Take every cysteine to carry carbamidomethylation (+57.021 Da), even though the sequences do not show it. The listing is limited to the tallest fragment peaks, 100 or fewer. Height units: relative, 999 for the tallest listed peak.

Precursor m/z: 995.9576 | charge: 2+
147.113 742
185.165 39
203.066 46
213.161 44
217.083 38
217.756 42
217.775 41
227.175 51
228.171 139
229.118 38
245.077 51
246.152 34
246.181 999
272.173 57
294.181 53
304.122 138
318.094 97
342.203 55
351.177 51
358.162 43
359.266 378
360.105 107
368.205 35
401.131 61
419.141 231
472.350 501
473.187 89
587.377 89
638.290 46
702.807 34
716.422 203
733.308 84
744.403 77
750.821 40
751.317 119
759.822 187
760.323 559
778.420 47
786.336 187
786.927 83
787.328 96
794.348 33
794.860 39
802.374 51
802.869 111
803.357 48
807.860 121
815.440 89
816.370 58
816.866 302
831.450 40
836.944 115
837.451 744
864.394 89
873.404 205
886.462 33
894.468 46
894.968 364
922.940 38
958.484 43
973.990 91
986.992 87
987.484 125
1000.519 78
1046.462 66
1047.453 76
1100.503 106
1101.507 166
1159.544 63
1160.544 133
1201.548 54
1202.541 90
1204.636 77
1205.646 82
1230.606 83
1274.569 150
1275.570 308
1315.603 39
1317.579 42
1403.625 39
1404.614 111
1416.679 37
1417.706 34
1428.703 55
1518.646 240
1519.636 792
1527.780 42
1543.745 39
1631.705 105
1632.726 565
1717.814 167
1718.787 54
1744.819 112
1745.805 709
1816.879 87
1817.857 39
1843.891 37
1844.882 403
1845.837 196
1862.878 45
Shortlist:
1) TGQGCAWTEGGAAPVFEPR | 0.90
Mods: only the fixed ones; Molecular formula: C86H127N25O28S; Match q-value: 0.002
Annotated peaks: 815.440: y7 | 1230.606: y12 | 1000.519: y10 | 744.403: y6 | 272.173: y2 | 1416.679: y13

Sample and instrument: Sampled organism(s): Bos taurus. Sample details: material: anterior pituitary; time: 21 weeks of age. Proteins were cut into peptides with trypsin. Mass spectrometer: Q Exactive HF. Fragmentation method: HCD.